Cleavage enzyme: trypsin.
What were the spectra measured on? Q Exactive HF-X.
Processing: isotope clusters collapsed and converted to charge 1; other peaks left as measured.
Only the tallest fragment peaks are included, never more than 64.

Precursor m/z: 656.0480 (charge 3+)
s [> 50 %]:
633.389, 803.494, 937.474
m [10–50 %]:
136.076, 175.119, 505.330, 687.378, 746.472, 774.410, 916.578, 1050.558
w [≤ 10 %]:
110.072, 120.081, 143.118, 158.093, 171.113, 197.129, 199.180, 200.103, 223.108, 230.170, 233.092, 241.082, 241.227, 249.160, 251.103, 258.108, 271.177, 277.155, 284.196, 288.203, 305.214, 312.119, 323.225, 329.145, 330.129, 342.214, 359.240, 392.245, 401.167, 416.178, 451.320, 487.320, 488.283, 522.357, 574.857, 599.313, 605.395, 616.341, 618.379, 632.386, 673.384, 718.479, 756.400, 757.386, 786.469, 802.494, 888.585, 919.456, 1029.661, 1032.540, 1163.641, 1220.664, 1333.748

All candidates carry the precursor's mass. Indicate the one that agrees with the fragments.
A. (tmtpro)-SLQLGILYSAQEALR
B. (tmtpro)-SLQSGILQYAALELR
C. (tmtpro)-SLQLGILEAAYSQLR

It is A, (tmtpro)-SLQLGILYSAQEALR. Matched ions (b and y): 19 for A, 6 for B and 14 for C.

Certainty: 0.99
Fragment ions:
136.076	immonium Y
143.118	int. LG-CO
158.093	y1-NH3
171.113	int. LG
175.119	y1
200.103	int. AQ
223.108	int. YS-CO
233.092	int. YS-H2O
249.160	int. LY-CO
251.103	int. YS
258.108	int. QE
271.177	y2-NH3
277.155	int. LY
284.196	int. LGI
288.203	y2
305.214	cleaved tag
329.145	int. AQE
342.214	y3-NH3
359.240	y3
392.245	b1
416.178	int. SAQE
487.320	b2-H2O
488.283	y4
505.330	b2
599.313	y5-NH3
605.395	a3
616.341	y5
633.389	b3
687.378	y6
718.479	a4
746.472	b4
756.400	y7-H2O
757.386	y7-NH3
774.410	y7
786.469	b5-NH3
803.494	b5
888.585	a6
916.578	b6
919.456	y8-H2O
937.474	y8
1029.661	b7
1032.540	y9-H2O
1050.558	y9
1163.641	y10
1220.664	y11
1333.748	y12